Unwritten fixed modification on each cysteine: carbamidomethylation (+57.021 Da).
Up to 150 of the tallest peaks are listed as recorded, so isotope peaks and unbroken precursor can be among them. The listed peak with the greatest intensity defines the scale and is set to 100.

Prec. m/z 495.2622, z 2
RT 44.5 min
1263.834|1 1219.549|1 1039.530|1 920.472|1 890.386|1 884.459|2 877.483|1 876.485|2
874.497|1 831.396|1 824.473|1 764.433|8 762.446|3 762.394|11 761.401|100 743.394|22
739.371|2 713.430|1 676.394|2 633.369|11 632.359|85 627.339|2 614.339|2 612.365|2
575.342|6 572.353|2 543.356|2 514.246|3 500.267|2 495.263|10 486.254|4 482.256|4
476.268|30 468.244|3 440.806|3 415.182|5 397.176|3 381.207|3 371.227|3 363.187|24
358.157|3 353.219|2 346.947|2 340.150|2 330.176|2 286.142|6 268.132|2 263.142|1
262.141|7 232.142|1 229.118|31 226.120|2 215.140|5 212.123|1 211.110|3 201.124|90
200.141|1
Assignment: DLEGVITDK
Match probability: 0.99
Modified residues: none; Elemental formula: C42H72N10O17; Mass error: +2.2 ppm; Explained intensity: 85%; Cleavages seen: 7 of 8; Order taken from the database: D8-K9
What each peak is:
  761.401 y7
  201.124 a2
  632.359 y6
  229.118 b2
  476.268 y4
  363.187 y3
  743.394 y7-H2O
  495.263 precursor^2
  262.141 y2
  286.142 int. EGV
  575.342 y5
  415.182 b4
  215.140 int. IT
  486.254 precursor-H2O^2
  397.176 b4-H2O
  358.157 b3
  371.227 int. GVIT
  514.246 b5
  381.207 y7^2
  211.110 b2-H2O
  340.150 b3-H2O
  614.339 y6-H2O
  627.339 b6
  263.142 y2+i
  874.497 y8

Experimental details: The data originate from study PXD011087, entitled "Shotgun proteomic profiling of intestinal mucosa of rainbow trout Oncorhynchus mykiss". Origin (species): Oncorhynchus mykiss. Conditions of this sample: material: posterior intestinal mucosa; treatment: mock exposure (sterile tryptic soya broth); time: 3 days post exposure; extract: FASP tryptic digest. The peptides result from digestion with trypsin. Measured on TripleTOF 5600.